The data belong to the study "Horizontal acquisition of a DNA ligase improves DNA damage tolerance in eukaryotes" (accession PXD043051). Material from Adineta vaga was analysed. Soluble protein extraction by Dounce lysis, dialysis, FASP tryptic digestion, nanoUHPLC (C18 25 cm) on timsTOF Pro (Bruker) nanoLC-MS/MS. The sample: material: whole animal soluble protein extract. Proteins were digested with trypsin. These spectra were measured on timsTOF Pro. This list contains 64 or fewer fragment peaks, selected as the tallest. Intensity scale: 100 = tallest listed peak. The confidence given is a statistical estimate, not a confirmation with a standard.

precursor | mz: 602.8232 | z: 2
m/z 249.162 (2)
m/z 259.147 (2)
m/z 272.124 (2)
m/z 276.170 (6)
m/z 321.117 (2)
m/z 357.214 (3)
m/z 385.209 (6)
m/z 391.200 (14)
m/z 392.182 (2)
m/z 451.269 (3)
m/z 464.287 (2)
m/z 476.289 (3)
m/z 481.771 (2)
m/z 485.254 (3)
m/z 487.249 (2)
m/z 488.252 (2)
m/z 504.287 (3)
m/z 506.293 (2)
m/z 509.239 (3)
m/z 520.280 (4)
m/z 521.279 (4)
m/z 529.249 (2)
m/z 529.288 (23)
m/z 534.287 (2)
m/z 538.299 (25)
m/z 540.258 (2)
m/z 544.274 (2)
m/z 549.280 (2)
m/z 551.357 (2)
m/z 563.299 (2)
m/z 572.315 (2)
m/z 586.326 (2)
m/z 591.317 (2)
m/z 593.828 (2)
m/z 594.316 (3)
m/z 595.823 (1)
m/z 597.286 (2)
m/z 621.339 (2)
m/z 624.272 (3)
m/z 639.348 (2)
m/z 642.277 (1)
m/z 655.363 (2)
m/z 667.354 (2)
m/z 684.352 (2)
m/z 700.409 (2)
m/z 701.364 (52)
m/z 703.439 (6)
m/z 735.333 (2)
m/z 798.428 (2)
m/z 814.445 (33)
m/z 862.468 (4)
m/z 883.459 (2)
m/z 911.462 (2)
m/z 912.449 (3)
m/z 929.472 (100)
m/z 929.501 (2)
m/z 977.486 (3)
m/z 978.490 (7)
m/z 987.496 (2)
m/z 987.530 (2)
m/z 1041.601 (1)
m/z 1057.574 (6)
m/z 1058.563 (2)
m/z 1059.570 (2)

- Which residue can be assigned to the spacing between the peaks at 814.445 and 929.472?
  The gap amounts to 115.027; the matching residue is aspartate (D) at residue mass 115.027.

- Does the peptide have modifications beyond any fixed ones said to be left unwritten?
  No modification to report.

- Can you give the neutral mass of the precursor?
  A neutral mass of 1203.632 Da follows from (m/z − 1.00728) × 2.

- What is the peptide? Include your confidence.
  FKDLYSYLR - confident

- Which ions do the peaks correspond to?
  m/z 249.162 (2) [?]
m/z 259.147 (2) [b2-NH3]
m/z 272.124 (2) [?]
m/z 276.170 (6) [b2]
m/z 321.117 (2) [?]
m/z 357.214 (3) [internal KDL]
m/z 385.209 (6) [?]
m/z 391.200 (14) [b3]
m/z 392.182 (2) [internal DLY]
m/z 451.269 (3) [y3]
m/z 464.287 (2) [?]
m/z 476.289 (3) [a4]
m/z 481.771 (2) [?]
m/z 485.254 (3) [?]
m/z 487.249 (2) [b4-NH3]
m/z 488.252 (2) [?]
m/z 504.287 (3) [b4]
m/z 506.293 (2) [?]
m/z 509.239 (3) [?]
m/z 520.280 (4) [y4-H2O]
m/z 521.279 (4) [y4-NH3]
m/z 529.249 (2) [?]
m/z 529.288 (23) [y8 2+]
m/z 534.287 (2) [?]
m/z 538.299 (25) [y4]
m/z 540.258 (2) [?]
m/z 544.274 (2) [?]
m/z 549.280 (2) [?]
m/z 551.357 (2) [?]
m/z 563.299 (2) [?]
m/z 572.315 (2) [?]
m/z 586.326 (2) [?]
m/z 591.317 (2) [?]
m/z 593.828 (2) [precursor-H2O 2+]
m/z 594.316 (3) [precursor-NH3 2+]
m/z 595.823 (1) [?]
m/z 597.286 (2) [?]
m/z 621.339 (2) [?]
m/z 624.272 (3) [?]
m/z 639.348 (2) [a5]
m/z 642.277 (1) [?]
m/z 655.363 (2) [?]
m/z 667.354 (2) [b5]
m/z 684.352 (2) [?]
m/z 700.409 (2) [?]
m/z 701.364 (52) [y5]
m/z 703.439 (6) [?]
m/z 735.333 (2) [?]
m/z 798.428 (2) [?]
m/z 814.445 (33) [y6]
m/z 862.468 (4) [?]
m/z 883.459 (2) [?]
m/z 911.462 (2) [y7-H2O]
m/z 912.449 (3) [y7-NH3]
m/z 929.472 (100) [y7]
m/z 929.501 (2) [?]
m/z 977.486 (3) [?]
m/z 978.490 (7) [?]
m/z 987.496 (2) [?]
m/z 987.530 (2) [?]
m/z 1041.601 (1) [?]
m/z 1057.574 (6) [y8]
m/z 1058.563 (2) [?]
m/z 1059.570 (2) [?]

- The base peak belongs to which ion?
  At m/z 929.472 the ion is y7, which denotes the last 7 residues (DLYSYLR), charge 1+.

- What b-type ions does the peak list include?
  b2, b3, b4 and b5.

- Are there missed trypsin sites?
  1, located after K2.